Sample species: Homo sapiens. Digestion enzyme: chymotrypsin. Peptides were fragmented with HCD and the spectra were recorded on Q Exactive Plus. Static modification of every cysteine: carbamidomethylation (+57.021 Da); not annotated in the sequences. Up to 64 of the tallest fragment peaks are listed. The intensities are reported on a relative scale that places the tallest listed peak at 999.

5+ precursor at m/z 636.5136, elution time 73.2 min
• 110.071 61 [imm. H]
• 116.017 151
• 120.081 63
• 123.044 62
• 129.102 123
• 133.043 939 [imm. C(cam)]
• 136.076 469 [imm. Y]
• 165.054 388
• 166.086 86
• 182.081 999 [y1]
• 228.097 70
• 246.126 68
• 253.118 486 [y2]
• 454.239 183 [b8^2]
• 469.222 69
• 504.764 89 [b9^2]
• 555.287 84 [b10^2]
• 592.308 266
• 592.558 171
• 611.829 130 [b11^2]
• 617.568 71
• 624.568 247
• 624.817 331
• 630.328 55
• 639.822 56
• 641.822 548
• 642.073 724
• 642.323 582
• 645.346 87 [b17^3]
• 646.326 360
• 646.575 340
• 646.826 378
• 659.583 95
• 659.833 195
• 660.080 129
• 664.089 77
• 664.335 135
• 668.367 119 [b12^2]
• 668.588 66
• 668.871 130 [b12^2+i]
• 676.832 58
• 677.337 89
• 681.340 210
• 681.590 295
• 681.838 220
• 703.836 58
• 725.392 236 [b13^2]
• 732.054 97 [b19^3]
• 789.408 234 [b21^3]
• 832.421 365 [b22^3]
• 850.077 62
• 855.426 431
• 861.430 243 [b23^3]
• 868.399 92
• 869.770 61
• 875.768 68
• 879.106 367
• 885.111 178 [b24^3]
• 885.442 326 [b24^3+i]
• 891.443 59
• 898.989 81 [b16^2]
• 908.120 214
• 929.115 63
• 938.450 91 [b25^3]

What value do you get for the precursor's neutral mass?
In daltons, 3177.532, from (m/z − 1.00728) × 5.

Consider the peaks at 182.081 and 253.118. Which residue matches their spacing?
It works out to 71.037, which fits alanine (A) (residue mass 71.037).

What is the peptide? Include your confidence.
SRN(deam)SKPVHTTILNPHIHLM(ox)GDESACIAY
Reliability: 85%

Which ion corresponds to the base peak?
Ion: y1. m/z: 182.081. Corresponds to the last residue (Y), charge 1+.

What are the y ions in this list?
y1 and y2.

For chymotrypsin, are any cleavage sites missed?
The peptide has 2, after L12 and L18.

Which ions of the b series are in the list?
b8, b9, b10, b11, b12, b13, b16, b17, b19, b21, b22, b23, b24 and b25.